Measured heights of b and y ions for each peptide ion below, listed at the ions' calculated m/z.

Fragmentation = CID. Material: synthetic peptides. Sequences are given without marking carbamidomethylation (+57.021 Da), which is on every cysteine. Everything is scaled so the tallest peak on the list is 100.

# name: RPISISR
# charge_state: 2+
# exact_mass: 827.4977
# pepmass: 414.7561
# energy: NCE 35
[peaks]
175.119 ... 26 "y1"
231.637 ... 1 "y4^2"
254.161 ... 10 "b2"
262.151 ... 3 "y2"
327.700 ... 3 "b6^2"
336.706 ... 23 "y6^2"
367.245 ... 8 "b3"
375.235 ... 7 "y3"
454.277 ... 6 "b4"
462.267 ... 11 "y4"
567.361 ... 20 "b5"
575.351 ... 16 "y5"
654.393 ... 32 "b6"
672.404 ... 100 "y6"

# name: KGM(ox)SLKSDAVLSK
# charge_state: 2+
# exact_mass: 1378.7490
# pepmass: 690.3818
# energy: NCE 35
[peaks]
234.145 ... 3 "y2"
347.229 ... 4 "y3"
446.297 ... 1 "y4"
517.334 ... 8 "y5"
533.275 ... 6 "b5"
573.813 ... 3 "b11^2"
597.824 ... 9 "y11^2"
617.329 ... 4 "b12^2"
626.334 ... 100 "y12^2"
632.361 ... 2 "y6"
661.370 ... 12 "b6"
719.393 ... 14 "y7"
847.488 ... 6 "y8"
863.429 ... 7 "b8"
1033.535 ... 5 "b10"
1047.604 ... 2 "y10"
1146.619 ... 6 "b11"
1233.651 ... 3 "b12"
1251.661 ... 1 "y12"

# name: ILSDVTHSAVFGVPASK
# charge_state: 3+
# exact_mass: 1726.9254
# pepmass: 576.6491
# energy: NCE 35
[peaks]
227.175 ... 6 "b2"
353.200 ... 13 "y7^2"
402.235 ... 12 "y4"
462.743 ... 5 "b9^2"
501.303 ... 4 "y5"
512.277 ... 15 "b10^2"
550.298 ... 1 "y11^2"
558.325 ... 24 "y6"
585.811 ... 5 "b11^2"
600.822 ... 3 "y12^2"
614.322 ... 3 "b12^2"
650.356 ... 2 "y13^2"
663.856 ... 4 "b13^2"
705.393 ... 21 "y7"
707.870 ... 3 "y14^2"
751.386 ... 100 "y15^2"
804.461 ... 4 "y8"
807.928 ... 7 "y16^2"
924.479 ... 7 "b9"
1023.547 ... 9 "b10"